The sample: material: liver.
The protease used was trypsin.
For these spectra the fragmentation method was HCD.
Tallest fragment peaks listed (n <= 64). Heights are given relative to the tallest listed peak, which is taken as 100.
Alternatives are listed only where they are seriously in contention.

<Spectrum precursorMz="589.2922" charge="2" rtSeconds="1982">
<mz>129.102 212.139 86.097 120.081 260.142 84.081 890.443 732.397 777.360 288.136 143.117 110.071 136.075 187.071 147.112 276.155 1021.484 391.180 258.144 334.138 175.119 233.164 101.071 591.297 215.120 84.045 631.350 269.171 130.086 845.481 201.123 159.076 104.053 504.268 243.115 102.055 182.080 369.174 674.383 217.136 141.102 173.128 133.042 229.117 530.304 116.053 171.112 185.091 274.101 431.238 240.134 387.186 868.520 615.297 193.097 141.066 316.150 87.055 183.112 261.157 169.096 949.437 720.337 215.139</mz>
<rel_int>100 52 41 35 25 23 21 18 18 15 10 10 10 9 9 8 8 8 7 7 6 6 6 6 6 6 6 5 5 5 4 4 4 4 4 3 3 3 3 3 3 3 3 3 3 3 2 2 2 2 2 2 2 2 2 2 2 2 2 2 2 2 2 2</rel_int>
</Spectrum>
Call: [+57.0215]-VMIGESIDEK, fairly high, 90%
Mods: carbamidomethylation on the N-terminus
Molecular formula: C49H84N12O19S
Precursor mass error: +0.2 ppm
Intensity explained: 61%
Bond coverage: 9 of 9
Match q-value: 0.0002
Annotation: E-H2O immonium at 84.05 | K-NH3 immonium at 84.08 | L/I immonium at 86.10 | E immonium at 102.06 | M immonium at 104.05 | a1+ at 129.10 | y1-NH3+ at 130.09 | int IG-CO at 143.12 | y1+ at 147.11 | int GE-CO at 159.08 | int IG at 171.11 | int SI-CO at 173.13 | int SI-H2O at 183.11 | int GE at 187.07 | int SI at 201.12 | int ID at 229.12 | y2-H2O+ at 258.14 | a2+ at 260.14 | int GES at 274.10 | y2+ at 276.16 | b2+ at 288.14 | int SID at 316.15 | int IGES at 387.19 | y3+ at 391.18 | y4+ at 504.27 | y5+ at 591.30 | y6+ at 720.34 | y7+ at 777.36 | y8+ at 890.44 | y9+ at 1021.48